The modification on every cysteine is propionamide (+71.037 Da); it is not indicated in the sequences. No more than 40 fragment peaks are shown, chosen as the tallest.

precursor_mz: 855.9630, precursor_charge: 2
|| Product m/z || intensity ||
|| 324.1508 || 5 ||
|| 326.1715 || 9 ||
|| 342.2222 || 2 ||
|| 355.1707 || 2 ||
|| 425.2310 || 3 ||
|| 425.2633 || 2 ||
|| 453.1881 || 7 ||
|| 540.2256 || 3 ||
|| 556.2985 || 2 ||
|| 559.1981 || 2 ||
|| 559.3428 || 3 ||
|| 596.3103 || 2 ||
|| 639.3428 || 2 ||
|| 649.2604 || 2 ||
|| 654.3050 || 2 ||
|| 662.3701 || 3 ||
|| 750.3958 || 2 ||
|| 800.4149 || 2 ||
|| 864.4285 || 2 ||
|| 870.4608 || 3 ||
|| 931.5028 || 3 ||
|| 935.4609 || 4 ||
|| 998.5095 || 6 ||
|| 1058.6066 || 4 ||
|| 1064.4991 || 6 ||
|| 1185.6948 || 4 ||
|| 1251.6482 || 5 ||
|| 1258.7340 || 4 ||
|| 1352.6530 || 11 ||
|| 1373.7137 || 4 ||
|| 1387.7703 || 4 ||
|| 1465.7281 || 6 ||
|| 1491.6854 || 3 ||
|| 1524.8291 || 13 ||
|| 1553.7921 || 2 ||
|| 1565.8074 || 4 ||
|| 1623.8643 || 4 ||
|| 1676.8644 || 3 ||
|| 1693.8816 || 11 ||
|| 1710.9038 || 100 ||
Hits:
* WHESIKEELEALVK (confident, 99%)
Molecular formula: C78H123N19O24
Bonds covered: 8 of 13
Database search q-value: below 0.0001
Source protein: Dihydropyrimidinase-related protein 4 (DPYSL4, O14531)
Protein positions: 144-157
Neutral mass: 1709.911 Da
Interpreted peaks: {"b2": 324.1508, "b3": 453.1881, "b4": 540.2256, "y5": 559.3428, "y9": 1058.6066, "y11": 1258.7340, "b11": 1352.6530, "y12": 1387.7703, "b12": 1465.7281, "y13": 1524.8291, "parent": 1710.9038}

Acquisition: In terms of species, the sample is from Homo sapiens. Recorded for this sample: material: cerebral cortex; clinical group: chronic traumatic encephalopathy; extract: sarkosyl-insoluble fraction. enzyme=trypsin. Spectra were acquired on timsTOF Pro.